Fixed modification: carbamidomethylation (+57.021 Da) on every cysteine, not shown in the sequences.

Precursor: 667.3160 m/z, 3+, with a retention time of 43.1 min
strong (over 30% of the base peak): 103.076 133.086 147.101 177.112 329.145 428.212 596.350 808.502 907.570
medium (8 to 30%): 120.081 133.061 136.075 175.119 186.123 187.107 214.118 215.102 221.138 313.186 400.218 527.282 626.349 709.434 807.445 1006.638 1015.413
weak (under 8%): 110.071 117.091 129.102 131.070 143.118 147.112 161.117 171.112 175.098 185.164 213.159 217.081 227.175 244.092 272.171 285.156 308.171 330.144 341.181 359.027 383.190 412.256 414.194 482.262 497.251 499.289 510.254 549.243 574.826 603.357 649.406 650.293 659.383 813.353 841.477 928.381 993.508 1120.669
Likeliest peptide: TDIEQSIVVSDYTQMDR
Probability correct: 90%
Other possibilities: none in contention
Modifications: none
Elemental formula: C83H134N22O33S
Intensity explained: 5%
Bond coverage: 7 of 16
Fragment assignments: 136.075: immonium Y; 1015.413: y8; 175.119: y1; 813.353: y6; 650.293: y5; 928.381: y7; 217.081: b2; 549.243: y4
Apparently also in the isolation window: DVNVVVIPAGVPR/2 at m/z 667.89, with 215.102: b2; 272.171: y2; 329.145: b3; 428.212: b4; 527.282: b5; 596.350: y6; 626.349: b6; 709.434: y7; 808.502: y8; 907.570: y9; 1006.638: y10

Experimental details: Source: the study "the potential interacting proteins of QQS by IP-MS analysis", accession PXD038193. The analysed material came from Arabidopsis thaliana. Recorded for this sample: material: anthers; time: flower stage 12-15; genotype: QQS overexpression (35S:QQS-GFP); extract: anti-GFP immunoprecipitation. Protease: trypsin. Acquired on LTQ with HCD.